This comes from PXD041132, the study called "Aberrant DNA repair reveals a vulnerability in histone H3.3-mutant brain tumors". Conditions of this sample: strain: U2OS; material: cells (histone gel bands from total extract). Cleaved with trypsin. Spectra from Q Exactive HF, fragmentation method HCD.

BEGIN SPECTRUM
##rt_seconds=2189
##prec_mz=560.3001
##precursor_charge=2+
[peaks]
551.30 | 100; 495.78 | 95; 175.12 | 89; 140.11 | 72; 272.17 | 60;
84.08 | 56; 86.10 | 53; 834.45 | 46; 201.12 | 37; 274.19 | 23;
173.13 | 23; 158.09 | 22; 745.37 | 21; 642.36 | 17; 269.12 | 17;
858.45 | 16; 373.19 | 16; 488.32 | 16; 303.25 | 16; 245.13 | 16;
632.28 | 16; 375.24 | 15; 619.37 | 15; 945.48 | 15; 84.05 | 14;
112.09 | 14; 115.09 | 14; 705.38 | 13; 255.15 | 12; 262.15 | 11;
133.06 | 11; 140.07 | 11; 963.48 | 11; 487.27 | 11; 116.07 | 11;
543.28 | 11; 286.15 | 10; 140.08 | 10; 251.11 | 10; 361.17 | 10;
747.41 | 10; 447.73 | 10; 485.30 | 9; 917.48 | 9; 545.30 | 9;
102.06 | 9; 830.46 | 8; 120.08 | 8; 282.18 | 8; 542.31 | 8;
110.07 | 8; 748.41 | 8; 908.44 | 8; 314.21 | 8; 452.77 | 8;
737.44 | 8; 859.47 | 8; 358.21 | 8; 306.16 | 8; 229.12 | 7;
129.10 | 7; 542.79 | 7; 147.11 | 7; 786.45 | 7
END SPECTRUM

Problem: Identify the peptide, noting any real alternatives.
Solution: ERSQMLLSR, secure, 99%

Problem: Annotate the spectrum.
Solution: y1 = 175.12; y2 = 262.15; y3 = 375.24; y4 = 488.32; y5 = 619.37; y6 = 747.41; y7 = 834.45; y8++ = 495.78; b2 = 286.15; b3 = 373.19; b5 = 632.28; b6 = 745.37; b7 = 858.45; b8 = 945.48; y1-NH3 = 158.09; y2-NH3 = 245.13; y3-NH3 = 358.21; y8-NH3++ = 487.27; b2-NH3 = 269.12; a1 = 102.06; a7 = 830.46; precursor-H2O++ = 551.30; internal-LS-CO = 173.13; internal-LS = 201.12; imm(E-H2O) = 84.05; imm(L/I) = 86.10; imm(R-NH3) = 112.09